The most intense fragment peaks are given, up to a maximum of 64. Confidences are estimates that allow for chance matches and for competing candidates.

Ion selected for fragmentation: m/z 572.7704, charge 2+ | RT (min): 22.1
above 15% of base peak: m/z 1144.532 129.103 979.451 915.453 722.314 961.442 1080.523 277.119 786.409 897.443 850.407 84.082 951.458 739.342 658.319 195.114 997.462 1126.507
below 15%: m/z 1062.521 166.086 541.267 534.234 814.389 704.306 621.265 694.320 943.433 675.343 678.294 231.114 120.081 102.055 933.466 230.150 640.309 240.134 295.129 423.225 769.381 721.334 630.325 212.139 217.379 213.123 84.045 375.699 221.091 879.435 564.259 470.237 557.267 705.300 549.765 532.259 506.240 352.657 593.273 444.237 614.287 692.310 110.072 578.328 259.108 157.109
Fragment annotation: 166.086 -> y_1; 295.129 -> y_2; 423.225 -> y_3; 534.234 -> b_4; 621.265 -> b_5; 722.314 -> b_6; 850.407 -> b_7; 979.451 -> b_8; 277.119 -> y_2-H2O; 470.237 -> b_4-CH4SO; 259.108 -> b_4-NH3 2+; 557.267 -> b_5-CH4SO; 658.319 -> b_6-CH4SO; 704.306 -> b_6-H2O; 352.657 -> b_6-H2O 2+; 786.409 -> b_7-CH4SO; 915.453 -> b_8-CH4SO; 961.442 -> b_8-H2O; 506.240 -> a_4; 593.273 -> a_5; 694.320 -> a_6; 951.458 -> a_8; 564.259 -> prec-NH3 2+; 1144.532 -> prec; 84.045 -> Imm-E-H2O; 84.082 -> Imm-K-NH3; 102.055 -> Imm-E; 120.081 -> Imm-F
Peptide call: RTM[+15.9949]ESTKEF
Certainty: 99%
Modifications: oxidation on M3
Chemical formula: C47H77N13O18S
Calculated mass: 1143.5230 Da
Mass error: +2.8 ppm
Intensity explained: 62%
Cleavages seen: 5 of 8
Protein match: UDP-N-acetylhexosamine pyrophosphorylase (UAP1, Q16222)
Precursor neutral mass: 1143.526 Da

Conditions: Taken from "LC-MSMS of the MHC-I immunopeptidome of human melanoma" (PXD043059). The specimen is from Homo sapiens. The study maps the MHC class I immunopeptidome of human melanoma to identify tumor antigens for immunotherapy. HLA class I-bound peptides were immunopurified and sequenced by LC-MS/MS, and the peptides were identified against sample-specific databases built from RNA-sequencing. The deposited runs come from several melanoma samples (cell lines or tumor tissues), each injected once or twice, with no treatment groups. Conditions of this sample: extract: MHC class I immunoprecipitated peptides. The peptides were measured without protease digestion. Analysis was carried out on orbitrap.